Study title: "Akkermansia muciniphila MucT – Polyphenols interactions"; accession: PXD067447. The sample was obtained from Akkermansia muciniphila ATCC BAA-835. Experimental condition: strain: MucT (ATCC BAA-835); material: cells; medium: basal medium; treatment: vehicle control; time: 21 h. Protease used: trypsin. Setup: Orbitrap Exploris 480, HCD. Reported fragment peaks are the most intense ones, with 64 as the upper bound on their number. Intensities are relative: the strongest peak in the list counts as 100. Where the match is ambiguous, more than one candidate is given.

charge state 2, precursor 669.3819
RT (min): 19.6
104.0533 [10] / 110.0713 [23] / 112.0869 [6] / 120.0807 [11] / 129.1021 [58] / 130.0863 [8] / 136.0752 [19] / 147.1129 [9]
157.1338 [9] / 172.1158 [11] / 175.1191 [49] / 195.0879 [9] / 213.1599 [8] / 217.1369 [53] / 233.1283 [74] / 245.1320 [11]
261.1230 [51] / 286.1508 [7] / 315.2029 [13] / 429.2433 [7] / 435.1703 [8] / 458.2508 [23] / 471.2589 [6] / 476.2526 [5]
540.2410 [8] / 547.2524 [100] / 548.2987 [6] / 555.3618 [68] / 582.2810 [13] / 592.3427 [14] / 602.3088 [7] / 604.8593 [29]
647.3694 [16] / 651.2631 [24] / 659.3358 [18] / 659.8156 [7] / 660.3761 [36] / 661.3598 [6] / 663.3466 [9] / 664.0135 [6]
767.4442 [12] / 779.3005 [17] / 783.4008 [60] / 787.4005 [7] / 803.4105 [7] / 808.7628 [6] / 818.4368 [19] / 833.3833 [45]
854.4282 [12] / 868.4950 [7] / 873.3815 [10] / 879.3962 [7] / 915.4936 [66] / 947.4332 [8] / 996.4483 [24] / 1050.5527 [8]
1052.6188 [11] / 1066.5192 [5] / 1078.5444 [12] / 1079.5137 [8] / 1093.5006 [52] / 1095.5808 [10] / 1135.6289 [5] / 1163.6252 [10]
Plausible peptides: {"ERALTPDAPVLR": "confident, 99%"}
Formula: C58H100N18O18
Mass error: +2.2 ppm
Matched intensity: 25%
Cleavages seen: 9 of 11
Neutral mass: 1336.749 Da
Residues the ladder does not order: A3-L4, P6-D7
Interpreted peaks: 112.0869 immonium R-17; 175.1191 y1; 286.1508 b2; 476.2526 b9^2; 555.3618 y5; 604.8593 y11^2; 660.3761 precursor-18^2; 767.4442 y7; 783.4008 b7; 854.4282 b8; 868.4950 y8; 1050.5527 b10; 1052.6188 y10; 1163.6252 b11